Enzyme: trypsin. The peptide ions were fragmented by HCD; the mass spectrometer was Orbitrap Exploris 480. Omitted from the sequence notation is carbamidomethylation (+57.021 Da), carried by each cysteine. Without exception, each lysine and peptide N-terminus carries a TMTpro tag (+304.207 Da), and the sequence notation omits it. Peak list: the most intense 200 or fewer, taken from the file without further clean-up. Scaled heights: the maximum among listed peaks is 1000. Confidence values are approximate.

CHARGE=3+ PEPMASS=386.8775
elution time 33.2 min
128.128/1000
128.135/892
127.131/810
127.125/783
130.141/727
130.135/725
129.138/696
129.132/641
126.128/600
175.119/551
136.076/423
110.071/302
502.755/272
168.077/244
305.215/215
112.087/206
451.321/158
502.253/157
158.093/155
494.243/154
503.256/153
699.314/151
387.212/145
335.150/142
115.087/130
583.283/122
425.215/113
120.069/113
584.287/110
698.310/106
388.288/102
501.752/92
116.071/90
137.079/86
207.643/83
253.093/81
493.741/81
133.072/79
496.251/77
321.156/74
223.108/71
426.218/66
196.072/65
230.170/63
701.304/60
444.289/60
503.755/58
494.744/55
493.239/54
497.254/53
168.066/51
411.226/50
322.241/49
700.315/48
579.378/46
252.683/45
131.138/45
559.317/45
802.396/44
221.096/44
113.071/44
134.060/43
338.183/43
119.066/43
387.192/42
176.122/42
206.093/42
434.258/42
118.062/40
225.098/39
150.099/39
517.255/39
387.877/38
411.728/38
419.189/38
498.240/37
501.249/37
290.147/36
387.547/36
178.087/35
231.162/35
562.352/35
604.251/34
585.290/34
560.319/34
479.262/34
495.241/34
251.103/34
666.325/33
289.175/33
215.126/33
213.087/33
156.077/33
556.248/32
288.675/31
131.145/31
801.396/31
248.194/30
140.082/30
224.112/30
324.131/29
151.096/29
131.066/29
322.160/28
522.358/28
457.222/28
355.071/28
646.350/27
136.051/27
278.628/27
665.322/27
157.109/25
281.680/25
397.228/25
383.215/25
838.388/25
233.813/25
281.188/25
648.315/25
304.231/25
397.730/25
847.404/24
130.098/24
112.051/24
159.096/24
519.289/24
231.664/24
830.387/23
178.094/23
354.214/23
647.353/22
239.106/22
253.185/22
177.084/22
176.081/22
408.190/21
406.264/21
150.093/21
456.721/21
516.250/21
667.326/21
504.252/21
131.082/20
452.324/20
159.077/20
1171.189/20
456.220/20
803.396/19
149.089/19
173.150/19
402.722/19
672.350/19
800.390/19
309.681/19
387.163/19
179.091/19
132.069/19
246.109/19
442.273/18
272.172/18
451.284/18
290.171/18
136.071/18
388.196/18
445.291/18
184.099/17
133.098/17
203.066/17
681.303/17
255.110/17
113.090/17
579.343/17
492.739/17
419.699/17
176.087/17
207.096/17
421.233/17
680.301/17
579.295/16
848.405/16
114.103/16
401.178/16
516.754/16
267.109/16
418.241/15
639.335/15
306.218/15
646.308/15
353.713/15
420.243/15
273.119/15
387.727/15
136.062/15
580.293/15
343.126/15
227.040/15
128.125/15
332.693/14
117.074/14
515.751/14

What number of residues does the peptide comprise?
Length: 7 residues.

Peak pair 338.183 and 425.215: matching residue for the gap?
The distance between the peaks is 87.032, which fits the residue mass of serine (S), 87.032.

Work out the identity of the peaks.
imm(R-NH3) 112.087 | imm(R-NH3)+i 113.090 | reporter ion 126.128 | reporter ion 127.125 | reporter ion 127.131 | reporter ion 128.125 | reporter ion 128.128 | reporter ion 128.135 | reporter ion 129.132 | reporter ion 129.138 | reporter ion 130.135 | reporter ion 130.141 | reporter ion 131.138 | reporter ion 131.145 | imm(Y) 136.076 | imm(Y)+i 137.079 | y1-H2O 157.109 | y1-NH3 158.093 | y1-NH3+i 159.096 | y1 175.119 | y1+i 176.122 | b1²⁺ 231.162 | internal SAS 246.109 | b2²⁺ 288.675 | whole tag 305.215 | whole tag+i 306.218 | y2-NH3 321.156 | y2-NH3+i 322.160 | y2 338.183 | y3-NH3 408.190 | b5²⁺ 411.226 | b5²⁺+i 411.728 | y3 425.215 | y3+i 426.218 | y4 496.251 | y4+i 497.254 | b2-NH3 559.317 | b2-NH3+i 560.319 | y5 583.283 | b3-NH3 646.350 | b3-NH3+i 647.353 | y6-H2O 680.301 | y6 698.310

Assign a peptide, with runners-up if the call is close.
- RDSASYR, 99%

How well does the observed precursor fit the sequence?
Calculated m/z 386.8777 implies an error of -0.6 ppm.

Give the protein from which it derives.
Probable ATP-dependent RNA helicase DDX17 (DDX17, Q92841), residues 597 to 603.

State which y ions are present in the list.
y1, y2, y3, y4, y5 and y6.